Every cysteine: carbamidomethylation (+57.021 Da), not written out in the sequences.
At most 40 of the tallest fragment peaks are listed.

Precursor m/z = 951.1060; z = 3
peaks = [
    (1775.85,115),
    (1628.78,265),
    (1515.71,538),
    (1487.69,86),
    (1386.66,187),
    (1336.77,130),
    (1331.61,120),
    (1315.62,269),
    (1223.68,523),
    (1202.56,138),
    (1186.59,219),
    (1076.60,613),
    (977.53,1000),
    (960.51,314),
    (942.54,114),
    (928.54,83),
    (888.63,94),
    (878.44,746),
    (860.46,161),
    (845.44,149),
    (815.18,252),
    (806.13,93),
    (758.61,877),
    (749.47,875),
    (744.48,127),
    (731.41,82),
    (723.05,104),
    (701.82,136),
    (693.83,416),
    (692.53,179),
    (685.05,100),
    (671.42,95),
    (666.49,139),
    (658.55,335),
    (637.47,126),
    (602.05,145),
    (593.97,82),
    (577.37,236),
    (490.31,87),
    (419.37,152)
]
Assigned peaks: 419.37 (y5); 490.31 (y6); 577.37 (y7); 692.53 (y8); 749.47 (y9); 878.44 (y10); 977.53 (y11); 1076.60 (y12); 1223.68 (y13); 1336.77 (y14); 845.44 (b7); 960.51 (b8); 1186.59 (b10); 593.97 (b10(2+)); 1315.62 (b11); 658.55 (b11(2+)); 1386.66 (b12); 693.83 (b12(2+)); 1515.71 (b13); 758.61 (b13(2+)); 1628.78 (b14); 815.18 (b14(2+)); 1775.85 (b15); 888.63 (b15(2+)); 731.41 (y9-H2O); 860.46 (y10-H2O); 671.42 (b6-H2O); 942.54 (b8-H2O); 685.05 (b12-H2O(2+)); 806.13 (b14-H2O(2+))
Interpretation: LADCQTRDPEEAELFVVEGDSAGGSAK
Confidence in the match: very high, 99%
Lower-ranked matches: n/a
Modifications: only the fixed ones | Chemical formula: C118H187N33O47S | Monoisotopic mass: 2850.2978 Da

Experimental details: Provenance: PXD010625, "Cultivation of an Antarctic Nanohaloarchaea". Experimental condition: run type: fraction series; organism: Candidatus Nanohaloarchaeum antarcticus with Halorubrum lacusprofundi (enrichment co-culture); material: cells (whole cell protein extract); extract: SDS-PAGE gel slice, in-gel trypsin digest; fraction: gel slice 95-175 kDa. The enzyme used for digestion was trypsin. Measurements were performed with Orbitrap Fusion Lumos as the instrument. MS2 resolution: low (0.5 m/z tolerance).